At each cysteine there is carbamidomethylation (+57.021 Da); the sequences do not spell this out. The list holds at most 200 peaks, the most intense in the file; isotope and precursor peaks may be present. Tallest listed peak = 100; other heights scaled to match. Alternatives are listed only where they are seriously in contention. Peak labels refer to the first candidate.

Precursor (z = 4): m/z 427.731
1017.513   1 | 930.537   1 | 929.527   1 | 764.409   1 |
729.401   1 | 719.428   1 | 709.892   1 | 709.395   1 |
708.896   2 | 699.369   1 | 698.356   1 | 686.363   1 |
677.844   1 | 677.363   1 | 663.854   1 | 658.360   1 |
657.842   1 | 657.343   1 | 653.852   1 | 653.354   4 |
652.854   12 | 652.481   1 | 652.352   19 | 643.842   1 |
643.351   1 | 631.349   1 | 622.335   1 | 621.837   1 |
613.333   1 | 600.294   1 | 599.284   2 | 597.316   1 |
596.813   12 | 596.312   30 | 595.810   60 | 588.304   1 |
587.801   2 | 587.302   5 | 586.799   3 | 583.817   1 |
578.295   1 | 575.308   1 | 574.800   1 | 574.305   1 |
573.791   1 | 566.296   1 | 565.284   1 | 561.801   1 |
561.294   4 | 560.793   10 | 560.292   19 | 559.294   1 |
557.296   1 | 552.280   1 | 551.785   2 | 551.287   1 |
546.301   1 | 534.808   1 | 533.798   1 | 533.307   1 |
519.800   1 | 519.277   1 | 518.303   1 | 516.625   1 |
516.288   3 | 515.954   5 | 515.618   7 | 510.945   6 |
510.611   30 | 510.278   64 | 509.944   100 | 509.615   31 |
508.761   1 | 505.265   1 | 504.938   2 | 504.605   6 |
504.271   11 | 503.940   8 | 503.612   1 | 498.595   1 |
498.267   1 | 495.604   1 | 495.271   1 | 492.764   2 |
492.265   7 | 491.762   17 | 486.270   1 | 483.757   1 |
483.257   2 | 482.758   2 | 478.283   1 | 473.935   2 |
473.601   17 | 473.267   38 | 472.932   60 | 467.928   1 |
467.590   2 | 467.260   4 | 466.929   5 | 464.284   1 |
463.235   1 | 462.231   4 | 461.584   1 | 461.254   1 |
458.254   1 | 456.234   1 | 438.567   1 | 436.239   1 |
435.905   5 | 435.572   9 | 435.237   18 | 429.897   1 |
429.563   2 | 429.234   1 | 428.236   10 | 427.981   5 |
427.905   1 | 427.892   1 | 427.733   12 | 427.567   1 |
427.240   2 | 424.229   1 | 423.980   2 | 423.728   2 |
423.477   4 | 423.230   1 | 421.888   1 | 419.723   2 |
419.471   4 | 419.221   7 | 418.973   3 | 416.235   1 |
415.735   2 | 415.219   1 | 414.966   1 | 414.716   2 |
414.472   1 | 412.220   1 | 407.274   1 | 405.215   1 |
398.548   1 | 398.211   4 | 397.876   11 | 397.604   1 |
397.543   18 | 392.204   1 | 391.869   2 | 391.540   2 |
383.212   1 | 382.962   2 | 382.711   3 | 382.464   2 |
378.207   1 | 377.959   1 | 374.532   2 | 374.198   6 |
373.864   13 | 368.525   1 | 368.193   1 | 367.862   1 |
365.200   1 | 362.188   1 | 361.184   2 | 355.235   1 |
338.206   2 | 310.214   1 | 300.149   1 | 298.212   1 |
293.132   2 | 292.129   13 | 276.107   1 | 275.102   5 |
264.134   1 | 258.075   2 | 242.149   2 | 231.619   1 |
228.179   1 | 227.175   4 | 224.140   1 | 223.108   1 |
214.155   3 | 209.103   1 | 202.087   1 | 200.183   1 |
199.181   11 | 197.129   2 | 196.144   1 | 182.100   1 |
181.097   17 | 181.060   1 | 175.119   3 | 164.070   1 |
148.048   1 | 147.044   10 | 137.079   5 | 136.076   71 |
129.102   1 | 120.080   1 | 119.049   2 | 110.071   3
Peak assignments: 175.119 y1+ +R; 361.184 y3+ +GE; 181.097 y3++; 462.231 y4+ +T; 231.619 y4++; 599.284 y5+ +H; 300.149 y5++; 698.356 y6+ +V; 491.762 y8++ +QR; 560.292 y9++ +H; 373.864 y9+++; 595.810 y10++ +A; 397.543 y10+++; 652.352 y11++ +I; 435.237 y11+++; 708.896 y12++ +L; 472.932 y12+++; 515.618 y13+++ +Q; 292.129 b2+ +YQ; 405.215 b3+ +L; 518.303 b4+ +I; 223.108 y4-NH3++; 482.758 y8-H2O++; 551.287 y9-H2O++; 587.302 y10-NH3++; 643.351 y11-H2O++; 643.842 y11-NH3++; 764.409 y13-NH3++; 275.102 b2-NH3+; 419.221 b7-NH3++; 264.134 a2+; 423.230 precursor-H2O++++; 423.477 precursor-NH3++++; 427.733 precursor++++; 199.181 int. LI-CO; 209.103 int. AH; 214.155 int. QL-CO; 227.175 int. LI; 242.149 int. QL; 298.212 int. LIA; 355.235 int. QLI; 110.071 immonium H; 136.076 immonium Y; 137.079 immonium Y M+1; 200.183 int. LI-CO M+1; 228.179 int. LI M+1; 276.107 b2-NH3+ M+1; 293.132 b2+ M+1; 362.188 y3+ M+1; 374.198 y9+++ M+1; 374.532 y9+++ M+2; 397.876 y10+++ M+1; 398.211 y10+++ M+2; 398.548 y10+++ M+3; 419.723 b7-NH3++ M+1; 423.728 precursor-NH3++++ M+1; 423.980 precursor-NH3++++ M+2; 424.229 precursor-NH3++++ M+3; 427.981 precursor++++ M+1; 428.236 precursor++++ M+2; 435.572 y11+++ M+1; 435.905 y11+++ M+2; 436.239 y11+++ M+3; 463.235 y4+ M+1; 473.267 y12+++ M+1; 473.601 y12+++ M+2; 473.935 y12+++ M+3; 483.257 y8-H2O++ M+1; 483.757 y8-H2O++ M+2; 492.265 y8++ M+1; 492.764 y8++ M+2; 515.954 y13+++ M+1; 516.288 y13+++ M+2; 516.625 y13+++ M+3; 560.793 y9++ M+1; 561.294 y9++ M+2; 561.801 y9++ M+3; 587.801 y10-NH3++ M+1; 588.304 y10-NH3++ M+2; 596.312 y10++ M+1; 596.813 y10++ M+2; 597.316 y10++ M+3; 652.854 y11++ M+1; 653.354 y11++ M+2; 653.852 y11++ M+3; 709.395 y12++ M+1; 709.892 y12++ M+2
Best hit: YQLIAHQRVHTGER
ID confidence: almost certain
PTMs: none
Chemical formula: C74H118N26O21
Explained intensity: 63%
Stretches of unproven order: Q7-R8, G12-E13

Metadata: The sample: run type: standard. Fragmentation: HCD. These are synthetic peptides, not a digest.